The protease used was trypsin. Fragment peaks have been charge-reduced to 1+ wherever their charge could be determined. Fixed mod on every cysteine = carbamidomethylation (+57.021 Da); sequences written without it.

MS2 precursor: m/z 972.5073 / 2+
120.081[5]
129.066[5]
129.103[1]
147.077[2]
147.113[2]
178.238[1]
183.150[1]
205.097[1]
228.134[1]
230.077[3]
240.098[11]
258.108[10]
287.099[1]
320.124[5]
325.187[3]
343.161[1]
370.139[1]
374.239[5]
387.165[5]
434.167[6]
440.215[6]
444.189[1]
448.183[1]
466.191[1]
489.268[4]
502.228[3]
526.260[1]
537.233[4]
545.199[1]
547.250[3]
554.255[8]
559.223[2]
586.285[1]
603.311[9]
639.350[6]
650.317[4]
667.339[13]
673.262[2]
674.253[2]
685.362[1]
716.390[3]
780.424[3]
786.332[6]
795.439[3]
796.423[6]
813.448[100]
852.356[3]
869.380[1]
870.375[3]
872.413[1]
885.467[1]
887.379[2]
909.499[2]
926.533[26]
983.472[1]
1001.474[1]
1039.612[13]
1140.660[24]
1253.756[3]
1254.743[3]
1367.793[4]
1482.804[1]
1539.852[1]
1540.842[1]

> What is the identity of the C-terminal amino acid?
Lysine, symbol K.

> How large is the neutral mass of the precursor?
1943.000 Da, where the mass equals 2 times (m/z − 1.00728).

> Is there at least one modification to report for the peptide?
Nope.

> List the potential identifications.
EQFGDNLTLLPLNDNIK [0.99]

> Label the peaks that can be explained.
147.113  y_1 +K
374.239  y_3 +NI
489.268  y_4 +D
603.311  y_5 +N
716.390  y_6 +L
813.448  y_7 +P
926.533  y_8 +L
1039.612  y_9 +L
1140.660  y_10 +T
1253.756  y_11 +L
1367.793  y_12 +N
1482.804  y_13 +D
1539.852  y_14 +G
258.108  b_2 +EQ
129.103  y_1-H2O
586.285  y_5-NH3
795.439  y_7-H2O
796.423  y_7-NH3
909.499  y_8-NH3
240.098  b_2-H2O
387.165  b_3-H2O
444.189  b_4-H2O
559.223  b_5-H2O
673.262  b_6-H2O
674.253  b_6-NH3
786.332  b_7-H2O
887.379  b_8-H2O
1001.474  b_9-NH3
205.097  int. FG
228.134  int. NL
230.077  int. DN
287.099  int. GDN
320.124  int. FGD
325.187  int. PLN
343.161  int. DNL
434.167  int. FGDN
440.215  int. PLND
448.183  int. QFGD
554.255  int. PLNDN
667.339  int. PLNDNI
120.081  F immonium
1540.842  y_14 13C

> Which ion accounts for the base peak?
The signal at m/z 813.448 corresponds to y_7, namely the last 7 residues (PLNDNIK), charge 1+.

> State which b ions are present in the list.
b2.

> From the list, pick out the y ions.
y1, y3, y4, y5, y6, y7, y8, y9, y10, y11, y12, y13 and y14.